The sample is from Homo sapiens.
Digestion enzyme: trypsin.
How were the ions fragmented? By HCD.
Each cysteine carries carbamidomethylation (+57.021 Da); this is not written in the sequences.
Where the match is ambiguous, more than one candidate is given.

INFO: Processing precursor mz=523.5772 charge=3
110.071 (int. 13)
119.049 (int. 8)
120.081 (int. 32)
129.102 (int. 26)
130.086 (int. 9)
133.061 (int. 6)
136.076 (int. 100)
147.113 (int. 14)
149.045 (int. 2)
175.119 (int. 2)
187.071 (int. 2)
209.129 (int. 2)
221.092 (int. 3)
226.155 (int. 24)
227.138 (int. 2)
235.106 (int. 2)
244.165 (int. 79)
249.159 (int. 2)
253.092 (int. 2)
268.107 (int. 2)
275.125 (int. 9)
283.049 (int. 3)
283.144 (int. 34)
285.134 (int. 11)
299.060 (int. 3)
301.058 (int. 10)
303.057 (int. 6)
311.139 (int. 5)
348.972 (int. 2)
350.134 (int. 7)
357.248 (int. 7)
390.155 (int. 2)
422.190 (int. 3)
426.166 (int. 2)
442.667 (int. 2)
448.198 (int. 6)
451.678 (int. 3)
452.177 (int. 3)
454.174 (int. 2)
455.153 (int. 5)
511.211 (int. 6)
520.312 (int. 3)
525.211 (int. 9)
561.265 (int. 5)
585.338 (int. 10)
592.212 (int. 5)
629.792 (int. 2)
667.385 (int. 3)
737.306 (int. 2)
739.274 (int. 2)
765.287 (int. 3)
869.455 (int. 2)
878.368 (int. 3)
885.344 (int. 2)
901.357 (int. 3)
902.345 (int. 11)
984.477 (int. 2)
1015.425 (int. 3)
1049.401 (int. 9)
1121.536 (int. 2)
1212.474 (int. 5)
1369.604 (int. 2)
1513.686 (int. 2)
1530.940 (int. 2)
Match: YFHHN[+0.9840]SDFYIPK
Confidence: 99%
Close rivals: none
Molecular formula: C76H97N17O20; Matched intensity: 82%; Protein: Low affinity immunoglobulin gamma Fc region receptor III-A (FCGR3A, P08637); Taxon: Homo sapiens
Peak annotations: 147.113 y1 +K, 244.165 y2 +P, 357.248 y3 +I, 520.312 y4 +Y, 667.385 y5 +F, 869.455 y7 +SD, 984.477 y8 +N[+0.9840], 1121.536 y9 +H, 561.265 y9++, 629.792 y10++ +H, 311.139 b2 +YF, 448.198 b3 +H, 902.345 b7, 451.678 b7++, 1049.401 b8 +F, 525.211 b8++, 1212.474 b9 +Y, 129.102 y1-H2O, 130.086 y1-NH3, 226.155 y2-H2O, 227.138 y2-NH3, 442.667 b7-H2O++, 283.144 a2, 253.092 int. HN[+0.9840], 275.125 int. HH, 285.134 int. FH, 350.134 int. SDF, 390.155 int. HHN[+0.9840], 422.190 int. FHH, 426.166 int. DFY, 455.153 int. HN[+0.9840]SD, 110.071 H immonium, 120.081 F immonium, 136.076 Y immonium, 452.177 b7++ iso1